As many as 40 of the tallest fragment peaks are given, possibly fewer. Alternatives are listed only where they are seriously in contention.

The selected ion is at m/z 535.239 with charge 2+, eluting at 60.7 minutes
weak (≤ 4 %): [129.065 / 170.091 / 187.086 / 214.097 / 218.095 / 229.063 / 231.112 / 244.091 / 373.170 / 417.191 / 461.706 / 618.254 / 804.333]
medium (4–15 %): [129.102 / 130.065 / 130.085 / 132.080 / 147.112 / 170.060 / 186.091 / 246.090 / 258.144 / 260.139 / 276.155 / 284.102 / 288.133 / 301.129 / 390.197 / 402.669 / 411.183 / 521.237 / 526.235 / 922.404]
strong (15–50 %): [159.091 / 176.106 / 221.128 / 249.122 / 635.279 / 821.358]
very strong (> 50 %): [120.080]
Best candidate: FTWNMNEK (high)
Formula: C48H68N12O14S
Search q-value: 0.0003
Source protein: SWI/SNF-related matrix-associated actin-dependent regulator of chromatin subfamily B member 1 (SMARCB1, Q12824)
Protein positions: 204-211
Measured neutral mass: 1068.463 Da
Specificity: one end was not made by the enzyme
Marked peaks: F immonium 120.080, y1-H2O 129.102, y1-NH3 130.085, y1 147.112, W immonium 159.091, internal NM-CO 218.095, a2 221.128, b2-H2O 231.112, internal NE 244.091, internal NM 246.090, b2 249.122, y2-H2O 258.144, internal TW-CO 260.139, y2 276.155, internal TW 288.133, internal WN 301.129, y3-NH3 373.170, y3 390.197, y6-NH3²⁺ 402.669, y6²⁺ 411.183, b3-H2O 417.191, y7²⁺ 461.706, y4 521.237, p-H2O²⁺ 526.235, y5-NH3 618.254, y5 635.279, y6-NH3 804.333, y6 821.358, y7 922.404

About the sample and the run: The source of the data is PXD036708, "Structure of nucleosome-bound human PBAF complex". This one is from Homo sapiens. The sample was digested using trypsin. Fragmentation was carried out by HCD, with Q Exactive as the instrument.